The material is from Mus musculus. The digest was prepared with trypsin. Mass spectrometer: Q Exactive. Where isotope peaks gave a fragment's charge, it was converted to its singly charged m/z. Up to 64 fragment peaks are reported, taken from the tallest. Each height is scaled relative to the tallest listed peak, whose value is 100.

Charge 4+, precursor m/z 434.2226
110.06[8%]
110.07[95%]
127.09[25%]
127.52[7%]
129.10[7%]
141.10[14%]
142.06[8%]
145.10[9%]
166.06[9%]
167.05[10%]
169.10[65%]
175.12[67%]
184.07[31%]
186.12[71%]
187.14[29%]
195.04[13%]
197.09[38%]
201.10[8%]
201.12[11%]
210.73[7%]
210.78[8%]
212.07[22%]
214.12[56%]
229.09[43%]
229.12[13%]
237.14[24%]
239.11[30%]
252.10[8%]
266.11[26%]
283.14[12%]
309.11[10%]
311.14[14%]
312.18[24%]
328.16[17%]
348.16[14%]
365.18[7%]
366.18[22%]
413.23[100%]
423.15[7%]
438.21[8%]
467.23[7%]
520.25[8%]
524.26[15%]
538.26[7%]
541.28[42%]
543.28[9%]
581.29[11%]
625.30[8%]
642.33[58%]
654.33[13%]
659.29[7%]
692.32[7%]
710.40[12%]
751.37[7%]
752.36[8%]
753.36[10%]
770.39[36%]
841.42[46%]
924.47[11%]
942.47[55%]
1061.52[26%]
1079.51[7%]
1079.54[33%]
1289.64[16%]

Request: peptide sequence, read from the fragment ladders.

Taking the precursor at m/z 434.2226 with its charge of 4+, we get a neutral mass of 1732.861 Da.

From the C-terminus, the y series, with water plus one proton (19.018) as its origin:
y1 175.12: +156.10 = R
y2 312.18: +137.06 = H
y3 413.23: +101.05 = T
y4 541.28: +128.05 = Q
y5 642.33: +101.05 = T
y6 770.39: +128.06 = Q
y7 841.42: +71.03 = A
y8 942.47: +101.05 = T
y9 1079.54: +137.07 = H
From the final y ion to the whole peptide (MH+): 654.33 = a gap (residues unknown)

b ladder, read from the N-terminal end, beginning with a proton (1.007):
b2 214.12: +213.11 = tentatively G + R, or N + V, order unknown
b3 328.16: +114.04 = N

From b 328.16, y 1079.54 and the neutral mass: 327.18 = a gap (residues unknown)

So far the sequence reads <213.11>N<327.18>HTAQTQTHR, with masses in place of the unread parts.

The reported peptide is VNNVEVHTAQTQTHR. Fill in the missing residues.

VN weighs 213.111, for the gap of 213.11.
VEV weighs 327.179, for the gap of 327.18.
The whole peptide comes to 1732.860 Da, against 1732.861 measured.

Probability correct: 0.99
Ions assigned: y1 175.12, y2 312.18, y3 413.23, y4 541.28, y5 642.33, y6 770.39, y7 841.42, y8 942.47, y9 1079.54, y11^2+ 654.33, b2 214.12, b3 328.16, y4-NH3 524.26, y6-NH3 753.36, y9-H2O 1061.52, y10-NH3^2+ 581.29, y11-H2O 1289.64, b2-NH3 197.09, b3-NH3 311.14, b5-H2O 538.26, a2 186.12, int(NN-CO) 201.10, int(VE-CO) 201.12, int(NN) 229.09, int(VE) 229.12, int(VH) 237.14, int(HT) 239.11, int(EVH) 366.18, int(EVHT) 467.23, imm H 110.07